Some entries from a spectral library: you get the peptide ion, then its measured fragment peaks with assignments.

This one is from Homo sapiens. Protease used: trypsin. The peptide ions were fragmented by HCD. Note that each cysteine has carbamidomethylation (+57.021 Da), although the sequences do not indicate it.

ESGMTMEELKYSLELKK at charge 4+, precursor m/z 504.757
-----
113.0713(34)
126.0552(24)
129.1024(89) y1-H2O
130.0863(12) y1-NH3
136.0757(12) imm(Y)
147.1129(20) y1
157.0973(50)
160.0790(5)
161.0743(20) GM-CO internal
171.0766(25)
181.0609(21)
187.0898(6)
189.0693(10) GM internal
189.0870(9) a2
194.6502(7) y3++
199.0714(26) b2-H2O
199.1800(5)
205.1007(59) MT-CO internal
210.0873(7)
215.0850(8) MT-H2O internal
233.0956(33) MT internal
242.1862(20) LK internal
259.0921(14) EE internal
261.0909(9) ME internal
272.1059(6) GMT-H2O internal
275.2076(16) y2
290.1175(8) GMT internal
311.1350(58)
387.1328(5) b4-H2O
388.2916(22) y3
390.1320(8) MEE internal
440.7594(7) y7++
446.2316(6)
446.4854(8)
454.5963(8)
454.9273(10)
470.1693(12)
488.1808(19) b5-H2O
495.9996(5)
499.3250(8) y4-H2O
517.3352(25) y4
517.6089(6)
537.9638(9) y13+++
538.2964(16) y13+++ 13C
561.3518(21) y9++
594.6433(9)
616.8637(19) y10-H2O++
617.3688(23) y10-H2O++ 13C
621.3220(5)
625.8715(15) y10++
630.4188(10) y5
645.3225(6)
672.3834(6)
681.3862(34) y11-H2O++
690.3926(100) y11++
717.4506(27) y6
734.4056(8)
755.9140(37) y12++
783.4307(6)
806.4380(34) y13++
862.5000(6) y7-H2O
880.5145(51) y7
1008.6081(15) y8
1121.6874(6) y9
-----
Estimated probability: 99%